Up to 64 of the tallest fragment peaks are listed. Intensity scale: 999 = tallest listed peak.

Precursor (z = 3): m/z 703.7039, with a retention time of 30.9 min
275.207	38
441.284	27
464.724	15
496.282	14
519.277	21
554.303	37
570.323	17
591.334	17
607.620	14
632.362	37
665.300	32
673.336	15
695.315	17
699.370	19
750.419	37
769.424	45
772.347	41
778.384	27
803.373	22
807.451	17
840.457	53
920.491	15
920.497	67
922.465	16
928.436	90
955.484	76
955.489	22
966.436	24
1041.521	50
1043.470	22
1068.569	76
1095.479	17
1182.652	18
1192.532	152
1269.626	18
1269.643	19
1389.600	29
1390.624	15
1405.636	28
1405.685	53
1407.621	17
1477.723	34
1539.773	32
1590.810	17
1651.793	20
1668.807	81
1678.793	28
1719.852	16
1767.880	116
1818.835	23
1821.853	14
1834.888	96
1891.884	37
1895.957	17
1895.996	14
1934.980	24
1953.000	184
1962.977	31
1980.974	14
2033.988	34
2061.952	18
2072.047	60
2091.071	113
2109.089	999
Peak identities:
275.207	y2
519.277	y4
632.362	y5
769.424	y6
840.457	y7
955.484	y8
1068.569	y9
591.334	y10++
1539.773	y13
1668.807	y14
1767.880	y15
1895.957	y16
1953.000	y17
441.284	b5
570.323	b6
699.370	b7
928.436	b9
464.724	b9++
1041.521	b10
1269.626	b12
1477.723	b14
1590.810	b15
1719.852	b16
1834.888	b17
1962.977	b18
1651.793	y14-NH3
1934.980	y17-H2O
2109.089	precursor
Shortlist: {"GVGKVEENDILDAHLEDKK": "almost certain, 99%"}
Formula: C90H149N25O33 | Calculated monoisotopic mass: 2108.0750 Da | Share of listed intensity explained: 66% | Bonds covered: 16 of 18 | Measured neutral mass: 2108.090 Da | Order not shown by the fragments: G1-V2, N8-D9

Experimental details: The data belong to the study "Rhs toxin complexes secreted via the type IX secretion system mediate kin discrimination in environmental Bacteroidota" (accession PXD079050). Species sampled: Chryseobacterium nematophagum. Protein digestion was performed with trypsin. Spectrometer: timsTOF HT.